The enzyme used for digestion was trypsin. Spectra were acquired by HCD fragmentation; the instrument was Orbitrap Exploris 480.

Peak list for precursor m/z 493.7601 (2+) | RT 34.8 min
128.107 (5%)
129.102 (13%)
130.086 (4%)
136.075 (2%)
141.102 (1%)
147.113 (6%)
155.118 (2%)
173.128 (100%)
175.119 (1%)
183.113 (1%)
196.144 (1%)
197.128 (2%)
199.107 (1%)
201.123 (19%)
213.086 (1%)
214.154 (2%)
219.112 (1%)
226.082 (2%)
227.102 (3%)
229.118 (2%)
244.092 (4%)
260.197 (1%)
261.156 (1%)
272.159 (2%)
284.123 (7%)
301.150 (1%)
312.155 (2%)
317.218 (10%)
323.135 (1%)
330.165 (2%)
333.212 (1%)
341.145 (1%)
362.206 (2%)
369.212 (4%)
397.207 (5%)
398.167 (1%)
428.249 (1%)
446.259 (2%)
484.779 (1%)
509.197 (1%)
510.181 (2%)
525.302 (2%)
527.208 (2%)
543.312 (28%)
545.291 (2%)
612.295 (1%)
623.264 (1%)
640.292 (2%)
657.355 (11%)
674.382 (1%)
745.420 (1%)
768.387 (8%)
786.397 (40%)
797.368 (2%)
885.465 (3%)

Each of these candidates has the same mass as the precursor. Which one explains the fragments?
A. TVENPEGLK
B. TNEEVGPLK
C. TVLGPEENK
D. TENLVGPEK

Chosen: A (TVENPEGLK). Matches (b and y ions) = 11 for A, 3 for B, 5 for C and 2 for D.

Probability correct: 99%
Annotated peaks: 129.102: y1-H2O | 130.086: y1-NH3 | 147.113: y1 | 173.128: a2 | 183.113: b2-H2O | 199.107: internal PE-CO | 201.123: b2 | 226.082: internal EN-H2O | 227.102: internal PE | 229.118: internal VE | 244.092: internal EN | 260.197: y2 | 272.159: y5++ | 284.123: internal PEG | 312.155: b3-H2O | 317.218: y3 | 323.135: internal ENP-H2O | 330.165: b3 | 341.145: internal ENP | 397.207: internal PEGL | 398.167: internal NPEG | 428.249: y4-H2O | 446.259: y4 | 525.302: y5-H2O | 543.312: y5 | 657.355: y6 | 768.387: y7-H2O | 786.397: y7 | 885.465: y8